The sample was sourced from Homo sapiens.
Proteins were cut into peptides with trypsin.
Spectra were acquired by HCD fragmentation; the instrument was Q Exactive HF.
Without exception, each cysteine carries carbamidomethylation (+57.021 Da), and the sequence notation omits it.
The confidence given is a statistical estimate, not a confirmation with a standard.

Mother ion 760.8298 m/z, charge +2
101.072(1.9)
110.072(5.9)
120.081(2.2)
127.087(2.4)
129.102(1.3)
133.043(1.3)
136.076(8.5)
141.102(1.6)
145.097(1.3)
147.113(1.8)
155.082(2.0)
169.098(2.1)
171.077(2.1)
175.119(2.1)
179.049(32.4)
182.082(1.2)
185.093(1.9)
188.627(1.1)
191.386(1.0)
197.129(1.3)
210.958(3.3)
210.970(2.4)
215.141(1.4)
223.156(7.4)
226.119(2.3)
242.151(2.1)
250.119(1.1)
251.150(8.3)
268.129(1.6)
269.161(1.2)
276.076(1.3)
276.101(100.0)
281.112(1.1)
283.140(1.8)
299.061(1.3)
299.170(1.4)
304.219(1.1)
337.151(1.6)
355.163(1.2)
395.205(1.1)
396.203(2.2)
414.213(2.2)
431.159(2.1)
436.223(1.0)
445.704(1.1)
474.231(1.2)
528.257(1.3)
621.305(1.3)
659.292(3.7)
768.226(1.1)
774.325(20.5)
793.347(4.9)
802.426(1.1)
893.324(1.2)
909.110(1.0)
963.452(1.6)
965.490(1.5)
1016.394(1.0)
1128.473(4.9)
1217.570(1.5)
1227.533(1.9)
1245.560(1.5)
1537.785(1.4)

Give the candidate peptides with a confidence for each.
HIYNMDPSTSVPC
Posterior probability: 99%
Not ruled out: -

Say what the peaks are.
110.072	imm(H)
133.043	imm(C(cam))
136.076	imm(Y)
179.049	y1
185.093	internal PS
197.129	internal VP
223.156	a2
251.150	b2
276.101	y2
396.203	b3-H2O
414.213	b3
431.159	internal MDPS
528.257	b4
659.292	b5
774.325	b6
1128.473	b10-H2O
1217.570	a11
1245.560	b11

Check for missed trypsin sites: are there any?
No.

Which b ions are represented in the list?
b2, b3, b4, b5, b6 and b11.

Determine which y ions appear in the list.
y1 and y2.

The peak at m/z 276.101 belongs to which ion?
What appears at m/z 276.101 is y2, namely the last 2 residues (PC), charge 1+.